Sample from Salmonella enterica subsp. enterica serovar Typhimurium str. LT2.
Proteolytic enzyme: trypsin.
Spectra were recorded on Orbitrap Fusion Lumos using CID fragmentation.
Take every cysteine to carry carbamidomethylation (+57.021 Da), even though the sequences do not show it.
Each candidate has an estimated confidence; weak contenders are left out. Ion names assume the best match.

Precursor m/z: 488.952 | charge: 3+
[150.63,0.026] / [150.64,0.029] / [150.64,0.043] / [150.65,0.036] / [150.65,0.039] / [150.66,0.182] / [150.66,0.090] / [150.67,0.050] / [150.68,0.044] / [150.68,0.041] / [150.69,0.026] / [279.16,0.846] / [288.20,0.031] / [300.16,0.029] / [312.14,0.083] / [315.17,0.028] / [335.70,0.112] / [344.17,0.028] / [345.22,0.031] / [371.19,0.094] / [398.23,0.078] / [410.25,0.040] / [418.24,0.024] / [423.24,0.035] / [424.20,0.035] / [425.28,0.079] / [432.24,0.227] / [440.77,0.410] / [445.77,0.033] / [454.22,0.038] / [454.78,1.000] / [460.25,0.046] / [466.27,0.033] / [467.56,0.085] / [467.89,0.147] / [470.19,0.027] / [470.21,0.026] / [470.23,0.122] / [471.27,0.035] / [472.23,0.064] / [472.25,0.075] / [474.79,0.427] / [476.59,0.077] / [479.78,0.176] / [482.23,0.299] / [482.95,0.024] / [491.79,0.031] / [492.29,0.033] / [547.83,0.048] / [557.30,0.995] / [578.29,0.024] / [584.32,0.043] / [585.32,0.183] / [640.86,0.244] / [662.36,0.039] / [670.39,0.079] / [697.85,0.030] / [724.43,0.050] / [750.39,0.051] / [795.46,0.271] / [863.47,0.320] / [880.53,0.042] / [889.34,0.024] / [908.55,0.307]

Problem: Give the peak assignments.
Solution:
557.30  y5
279.16  y5++
440.77  y8++
908.55  b9
795.46  b8
640.86  y12++
585.32  b6
335.70  y6++
371.19  b4
670.39  y6
425.28  int(LTPL)
547.83  y10++
460.25  y4
880.53  y8
466.27  b5-H2O
345.22  y3
288.20  y2
300.16  b3
482.95  p-H2O+++

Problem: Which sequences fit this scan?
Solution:
1) AIDALTPLLPDGIR, 99%

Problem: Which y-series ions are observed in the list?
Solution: y2, y3, y4, y5, y6, y8, y10 and y12.

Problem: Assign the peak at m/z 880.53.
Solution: At m/z 880.53: y8, corresponding to the last 8 residues (PLLPDGIR), charge 1+.